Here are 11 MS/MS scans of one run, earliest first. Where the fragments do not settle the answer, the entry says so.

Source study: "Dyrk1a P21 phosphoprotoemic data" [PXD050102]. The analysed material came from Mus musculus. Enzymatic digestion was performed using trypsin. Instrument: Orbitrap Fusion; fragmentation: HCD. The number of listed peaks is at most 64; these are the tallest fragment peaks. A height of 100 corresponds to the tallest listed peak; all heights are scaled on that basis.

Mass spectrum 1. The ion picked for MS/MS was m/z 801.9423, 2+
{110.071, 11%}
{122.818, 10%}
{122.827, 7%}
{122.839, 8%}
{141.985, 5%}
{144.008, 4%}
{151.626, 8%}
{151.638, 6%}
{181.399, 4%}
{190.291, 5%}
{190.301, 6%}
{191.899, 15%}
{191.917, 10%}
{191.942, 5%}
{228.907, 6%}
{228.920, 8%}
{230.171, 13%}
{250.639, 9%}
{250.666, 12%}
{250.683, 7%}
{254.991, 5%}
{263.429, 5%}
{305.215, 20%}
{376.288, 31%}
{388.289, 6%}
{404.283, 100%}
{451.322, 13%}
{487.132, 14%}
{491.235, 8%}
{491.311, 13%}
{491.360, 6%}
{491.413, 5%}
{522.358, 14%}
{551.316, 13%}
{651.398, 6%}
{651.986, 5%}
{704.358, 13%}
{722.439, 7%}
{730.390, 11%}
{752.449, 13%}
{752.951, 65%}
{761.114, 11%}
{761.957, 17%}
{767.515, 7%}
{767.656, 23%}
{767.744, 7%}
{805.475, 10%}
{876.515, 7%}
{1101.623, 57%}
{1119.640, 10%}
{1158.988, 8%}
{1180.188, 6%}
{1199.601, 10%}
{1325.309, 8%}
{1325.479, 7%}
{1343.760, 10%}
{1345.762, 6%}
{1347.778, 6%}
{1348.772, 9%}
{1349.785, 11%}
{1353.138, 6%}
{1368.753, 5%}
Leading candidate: (+304.21)-VPQAT(+79.97)AEAK(+304.21)
Conf.: 0.98
Matched peaks: 404.283 -> b(1); 752.951 -> precursor-H3PO4++; 1101.623 -> y(8)-H3PO4; 376.288 -> a(1); 305.215 -> whole tag; 522.358 -> y(2); 451.322 -> y(1); 551.316 -> y(8)-H3PO4++; 1199.601 -> y(8); 805.475 -> y(5)-H3PO4; 876.515 -> y(6)-H3PO4; 722.439 -> y(4); 651.398 -> y(3)

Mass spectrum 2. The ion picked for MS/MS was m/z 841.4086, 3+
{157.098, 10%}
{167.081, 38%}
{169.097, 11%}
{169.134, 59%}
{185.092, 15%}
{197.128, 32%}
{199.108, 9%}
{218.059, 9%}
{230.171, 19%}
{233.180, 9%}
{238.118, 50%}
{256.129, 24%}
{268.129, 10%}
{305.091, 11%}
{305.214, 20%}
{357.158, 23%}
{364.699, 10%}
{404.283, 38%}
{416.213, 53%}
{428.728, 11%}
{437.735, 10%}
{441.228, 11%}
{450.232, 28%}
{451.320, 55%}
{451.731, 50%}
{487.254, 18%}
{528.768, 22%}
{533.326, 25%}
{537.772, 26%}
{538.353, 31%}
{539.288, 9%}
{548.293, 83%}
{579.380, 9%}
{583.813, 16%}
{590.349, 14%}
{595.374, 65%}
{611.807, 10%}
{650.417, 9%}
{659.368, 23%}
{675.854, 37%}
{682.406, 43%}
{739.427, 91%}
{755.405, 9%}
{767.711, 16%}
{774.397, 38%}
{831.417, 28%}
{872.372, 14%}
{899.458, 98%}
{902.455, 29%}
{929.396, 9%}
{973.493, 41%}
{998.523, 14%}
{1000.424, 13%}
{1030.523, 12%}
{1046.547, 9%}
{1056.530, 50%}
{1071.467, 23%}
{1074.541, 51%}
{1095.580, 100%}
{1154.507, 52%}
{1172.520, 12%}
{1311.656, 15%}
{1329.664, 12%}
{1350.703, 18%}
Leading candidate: (+304.21)-VEGS(+79.97)NGAATPSAPVC(+57.02)GSGSK(+304.21) selected as M+1
Conf.: 0.90
Matched peaks: 1095.580 -> y(8); 899.458 -> y(6); 739.427 -> y(5); 548.293 -> y(8)++; 595.374 -> y(3); 169.134 -> internal PV-CO; 451.320 -> y(1); 1154.507 -> b(9)-NH3; 238.118 -> internal PSA-H2O; 682.406 -> y(4); 167.081 -> internal PS-H2O; 404.283 -> b(1); 675.854 -> y(11)++; 197.128 -> internal PV; 538.353 -> y(2); 450.232 -> y(6)++; 533.326 -> b(2); 256.129 -> internal PSA; 659.368 -> b(4)-H3PO4; 357.158 -> internal PVC(+57.02); 305.214 -> whole tag; 1350.703 -> y(11); 583.813 -> y(9)++; 185.092 -> internal PS; 590.349 -> b(3); 998.523 -> y(7); 305.091 -> internal C(+57.02)GS; 169.097 -> internal AP; 441.228 -> y(6)-H2O++; 157.098 -> internal PS-CO; 199.108 -> internal TP; 218.059 -> internal C(+57.02)G; 539.288 -> y(8)-H2O++

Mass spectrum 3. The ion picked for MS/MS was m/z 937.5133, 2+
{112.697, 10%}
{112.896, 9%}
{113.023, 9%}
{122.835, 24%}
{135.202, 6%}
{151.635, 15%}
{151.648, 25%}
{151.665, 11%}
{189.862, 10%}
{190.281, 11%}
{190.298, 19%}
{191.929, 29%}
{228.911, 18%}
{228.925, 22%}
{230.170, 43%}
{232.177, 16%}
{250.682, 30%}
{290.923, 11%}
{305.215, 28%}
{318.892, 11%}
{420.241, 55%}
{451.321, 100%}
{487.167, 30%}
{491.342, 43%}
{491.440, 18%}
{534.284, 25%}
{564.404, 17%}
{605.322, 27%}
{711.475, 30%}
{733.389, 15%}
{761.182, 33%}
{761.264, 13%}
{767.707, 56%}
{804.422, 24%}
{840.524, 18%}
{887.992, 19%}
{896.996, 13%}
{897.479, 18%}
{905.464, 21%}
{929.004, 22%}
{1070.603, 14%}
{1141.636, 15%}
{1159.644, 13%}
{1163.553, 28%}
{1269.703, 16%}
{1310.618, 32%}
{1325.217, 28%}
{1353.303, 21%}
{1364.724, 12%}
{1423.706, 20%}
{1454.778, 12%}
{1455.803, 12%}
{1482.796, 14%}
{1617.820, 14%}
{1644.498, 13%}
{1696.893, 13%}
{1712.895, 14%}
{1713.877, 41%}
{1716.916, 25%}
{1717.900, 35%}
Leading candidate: (+304.21)-DNAGAATEEFIK(+304.21)
Conf.: 0.99
Matched peaks: 451.321 -> y(1); 420.241 -> b(1); 1310.618 -> b(10); 711.475 -> y(3); 1163.553 -> b(9); 305.215 -> whole tag; 605.322 -> b(3); 534.284 -> b(2); 804.422 -> b(6); 929.004 -> precursor-NH3++; 905.464 -> b(7); 1423.706 -> b(11); 840.524 -> y(4); 564.404 -> y(2); 1269.703 -> y(9); 1141.636 -> y(7); 733.389 -> b(5); 1070.603 -> y(6); 1454.778 -> y(11)

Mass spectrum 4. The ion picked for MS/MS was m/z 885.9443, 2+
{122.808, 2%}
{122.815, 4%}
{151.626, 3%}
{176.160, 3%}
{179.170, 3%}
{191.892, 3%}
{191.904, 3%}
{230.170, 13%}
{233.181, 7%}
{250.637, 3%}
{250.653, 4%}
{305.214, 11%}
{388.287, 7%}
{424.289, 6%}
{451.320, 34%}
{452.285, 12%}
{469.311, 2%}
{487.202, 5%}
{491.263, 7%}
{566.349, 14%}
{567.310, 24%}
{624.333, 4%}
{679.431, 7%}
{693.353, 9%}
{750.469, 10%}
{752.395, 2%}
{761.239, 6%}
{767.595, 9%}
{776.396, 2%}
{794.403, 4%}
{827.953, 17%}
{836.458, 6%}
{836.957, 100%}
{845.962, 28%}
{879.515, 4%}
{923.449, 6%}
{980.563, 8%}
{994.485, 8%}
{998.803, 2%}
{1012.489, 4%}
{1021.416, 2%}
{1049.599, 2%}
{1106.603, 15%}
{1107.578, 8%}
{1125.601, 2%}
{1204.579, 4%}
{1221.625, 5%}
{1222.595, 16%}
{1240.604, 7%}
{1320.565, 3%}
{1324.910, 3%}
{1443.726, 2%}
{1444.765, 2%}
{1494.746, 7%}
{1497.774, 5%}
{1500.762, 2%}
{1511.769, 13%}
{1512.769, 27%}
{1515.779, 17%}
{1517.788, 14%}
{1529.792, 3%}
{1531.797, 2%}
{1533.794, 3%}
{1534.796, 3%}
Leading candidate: not identified

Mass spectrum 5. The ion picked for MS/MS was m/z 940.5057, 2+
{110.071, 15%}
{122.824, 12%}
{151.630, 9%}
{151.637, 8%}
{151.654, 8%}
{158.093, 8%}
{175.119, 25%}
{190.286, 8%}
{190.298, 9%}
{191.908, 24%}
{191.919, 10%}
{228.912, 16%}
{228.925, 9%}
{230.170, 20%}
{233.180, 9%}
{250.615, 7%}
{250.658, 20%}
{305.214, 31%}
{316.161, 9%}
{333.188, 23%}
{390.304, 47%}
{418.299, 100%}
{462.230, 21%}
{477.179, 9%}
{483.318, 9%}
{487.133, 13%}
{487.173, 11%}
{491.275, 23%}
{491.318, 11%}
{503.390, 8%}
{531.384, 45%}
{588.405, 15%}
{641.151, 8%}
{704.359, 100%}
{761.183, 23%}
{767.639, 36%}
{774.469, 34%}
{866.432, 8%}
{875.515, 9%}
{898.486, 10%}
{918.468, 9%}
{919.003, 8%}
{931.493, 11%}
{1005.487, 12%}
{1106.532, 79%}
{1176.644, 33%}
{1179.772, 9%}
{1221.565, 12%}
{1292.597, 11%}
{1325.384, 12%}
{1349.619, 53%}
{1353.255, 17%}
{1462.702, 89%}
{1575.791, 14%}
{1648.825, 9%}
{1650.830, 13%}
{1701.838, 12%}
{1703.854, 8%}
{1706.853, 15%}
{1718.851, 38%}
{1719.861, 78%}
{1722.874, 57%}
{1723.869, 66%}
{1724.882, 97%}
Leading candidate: (+304.21)-ILGADTSVDLEETGR
Conf.: 0.99
Matched peaks: 418.299 -> b(1); 704.359 -> y(6); 1462.702 -> y(14); 1106.532 -> y(10); 1349.619 -> y(13); 390.304 -> a(1); 531.384 -> b(2); 774.469 -> b(5); 1176.644 -> b(9); 305.214 -> whole tag; 175.119 -> y(1); 333.188 -> y(3); 462.230 -> y(4); 588.405 -> b(3); 1005.487 -> y(9); 1221.565 -> y(11); 1292.597 -> y(12); 931.493 -> precursor-H2O++; 316.161 -> y(3)-NH3; 875.515 -> b(6); 503.390 -> a(2); 158.093 -> y(1)-NH3

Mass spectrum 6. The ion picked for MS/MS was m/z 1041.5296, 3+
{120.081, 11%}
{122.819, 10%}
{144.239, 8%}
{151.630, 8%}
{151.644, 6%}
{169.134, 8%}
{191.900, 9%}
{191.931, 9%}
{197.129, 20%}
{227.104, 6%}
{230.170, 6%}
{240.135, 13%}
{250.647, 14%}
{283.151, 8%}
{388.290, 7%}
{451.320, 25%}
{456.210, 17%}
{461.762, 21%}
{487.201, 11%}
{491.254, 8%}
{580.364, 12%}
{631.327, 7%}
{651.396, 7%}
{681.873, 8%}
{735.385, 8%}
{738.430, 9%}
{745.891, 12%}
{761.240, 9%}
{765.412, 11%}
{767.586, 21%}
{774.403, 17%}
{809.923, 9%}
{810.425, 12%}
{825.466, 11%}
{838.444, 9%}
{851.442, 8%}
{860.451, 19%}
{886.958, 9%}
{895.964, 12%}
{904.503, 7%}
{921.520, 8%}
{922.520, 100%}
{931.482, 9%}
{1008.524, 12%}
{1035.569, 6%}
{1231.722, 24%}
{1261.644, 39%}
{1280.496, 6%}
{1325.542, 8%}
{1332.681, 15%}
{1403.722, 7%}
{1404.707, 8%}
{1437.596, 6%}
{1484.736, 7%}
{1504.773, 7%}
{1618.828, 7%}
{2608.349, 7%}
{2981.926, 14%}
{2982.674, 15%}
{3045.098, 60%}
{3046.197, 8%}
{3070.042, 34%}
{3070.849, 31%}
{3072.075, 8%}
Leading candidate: (+304.21)-RLSLESEGANEGATAAPELSALEEAFR
Conf.: 0.60
Lower-ranked matches: none of these 0.40
Matched peaks: 1261.644 -> y(11); 860.451 -> b(14)++; 774.403 -> b(12)++; 1332.681 -> y(12); 240.135 -> internal AAP; 745.891 -> b(11)++; 810.425 -> b(13)++ isotope; 895.964 -> b(15)++; 120.081 -> Imm-F; 931.482 -> b(16)++; 809.923 -> b(13)++; 886.958 -> b(15)-H2O++; 851.442 -> b(14)-H2O++; 1403.722 -> y(13); 1504.773 -> y(14); 631.327 -> y(11)++; 1618.828 -> b(13)

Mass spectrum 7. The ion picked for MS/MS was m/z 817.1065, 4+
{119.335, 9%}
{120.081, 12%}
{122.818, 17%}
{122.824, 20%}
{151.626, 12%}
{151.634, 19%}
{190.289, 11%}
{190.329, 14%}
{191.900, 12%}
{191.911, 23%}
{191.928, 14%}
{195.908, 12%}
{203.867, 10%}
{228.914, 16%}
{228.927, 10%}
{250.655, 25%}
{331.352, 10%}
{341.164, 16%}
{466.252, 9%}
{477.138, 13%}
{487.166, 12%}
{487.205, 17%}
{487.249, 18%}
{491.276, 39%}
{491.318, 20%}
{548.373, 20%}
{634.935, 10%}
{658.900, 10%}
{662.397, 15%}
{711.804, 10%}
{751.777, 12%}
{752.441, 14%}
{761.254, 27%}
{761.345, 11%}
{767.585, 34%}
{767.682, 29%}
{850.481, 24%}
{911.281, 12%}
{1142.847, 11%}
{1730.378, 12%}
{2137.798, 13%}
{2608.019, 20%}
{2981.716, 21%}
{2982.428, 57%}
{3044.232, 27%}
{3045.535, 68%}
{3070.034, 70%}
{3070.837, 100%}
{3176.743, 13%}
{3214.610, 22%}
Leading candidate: none found

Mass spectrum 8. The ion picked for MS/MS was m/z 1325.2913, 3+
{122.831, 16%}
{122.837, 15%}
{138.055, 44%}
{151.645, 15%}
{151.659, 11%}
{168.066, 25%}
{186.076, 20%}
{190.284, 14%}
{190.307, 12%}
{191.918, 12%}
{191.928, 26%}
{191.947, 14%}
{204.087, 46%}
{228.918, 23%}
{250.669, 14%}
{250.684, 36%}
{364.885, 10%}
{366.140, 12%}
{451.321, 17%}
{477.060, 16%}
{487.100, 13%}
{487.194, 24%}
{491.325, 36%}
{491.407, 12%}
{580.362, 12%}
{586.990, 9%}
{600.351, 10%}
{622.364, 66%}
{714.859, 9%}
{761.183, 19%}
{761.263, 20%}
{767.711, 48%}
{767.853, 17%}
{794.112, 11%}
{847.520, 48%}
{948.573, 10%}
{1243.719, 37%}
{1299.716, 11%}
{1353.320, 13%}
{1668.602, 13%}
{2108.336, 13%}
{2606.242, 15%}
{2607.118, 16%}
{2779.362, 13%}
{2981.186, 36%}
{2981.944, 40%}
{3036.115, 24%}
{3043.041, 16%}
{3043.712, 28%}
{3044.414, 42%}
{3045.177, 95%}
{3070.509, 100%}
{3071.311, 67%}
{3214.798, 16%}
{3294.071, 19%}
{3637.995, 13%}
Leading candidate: unidentified

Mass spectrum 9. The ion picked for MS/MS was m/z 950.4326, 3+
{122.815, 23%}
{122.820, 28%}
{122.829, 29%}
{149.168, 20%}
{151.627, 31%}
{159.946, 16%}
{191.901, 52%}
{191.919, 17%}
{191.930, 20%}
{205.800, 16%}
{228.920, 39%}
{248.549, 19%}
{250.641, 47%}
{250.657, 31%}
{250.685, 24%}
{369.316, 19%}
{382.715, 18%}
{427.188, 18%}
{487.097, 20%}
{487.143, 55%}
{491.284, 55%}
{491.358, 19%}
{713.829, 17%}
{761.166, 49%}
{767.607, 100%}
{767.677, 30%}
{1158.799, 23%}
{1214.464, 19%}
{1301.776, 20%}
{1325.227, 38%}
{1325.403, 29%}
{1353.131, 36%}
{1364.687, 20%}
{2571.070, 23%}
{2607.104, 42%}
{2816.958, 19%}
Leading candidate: none found

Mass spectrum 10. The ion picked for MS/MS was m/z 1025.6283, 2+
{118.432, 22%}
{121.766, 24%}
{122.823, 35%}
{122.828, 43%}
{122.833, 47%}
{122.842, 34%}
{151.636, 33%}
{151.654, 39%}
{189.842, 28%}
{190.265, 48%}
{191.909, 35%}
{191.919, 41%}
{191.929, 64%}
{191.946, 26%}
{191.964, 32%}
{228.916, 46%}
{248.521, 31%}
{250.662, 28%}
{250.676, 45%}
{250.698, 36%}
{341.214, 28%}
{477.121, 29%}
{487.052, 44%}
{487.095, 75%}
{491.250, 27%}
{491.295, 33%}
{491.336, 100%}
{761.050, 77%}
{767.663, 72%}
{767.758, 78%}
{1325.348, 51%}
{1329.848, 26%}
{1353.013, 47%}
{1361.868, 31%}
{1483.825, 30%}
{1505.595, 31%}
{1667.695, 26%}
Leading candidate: unknown

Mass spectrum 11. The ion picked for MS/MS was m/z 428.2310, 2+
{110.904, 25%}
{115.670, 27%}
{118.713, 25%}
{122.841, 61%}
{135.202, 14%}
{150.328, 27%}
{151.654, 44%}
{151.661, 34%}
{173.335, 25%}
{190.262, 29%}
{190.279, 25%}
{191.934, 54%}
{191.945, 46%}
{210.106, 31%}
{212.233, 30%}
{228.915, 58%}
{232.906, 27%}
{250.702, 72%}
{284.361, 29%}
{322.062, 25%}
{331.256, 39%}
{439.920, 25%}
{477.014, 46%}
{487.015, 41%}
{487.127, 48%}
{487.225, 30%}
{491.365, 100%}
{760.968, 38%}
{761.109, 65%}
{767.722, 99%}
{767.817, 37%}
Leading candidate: no confident match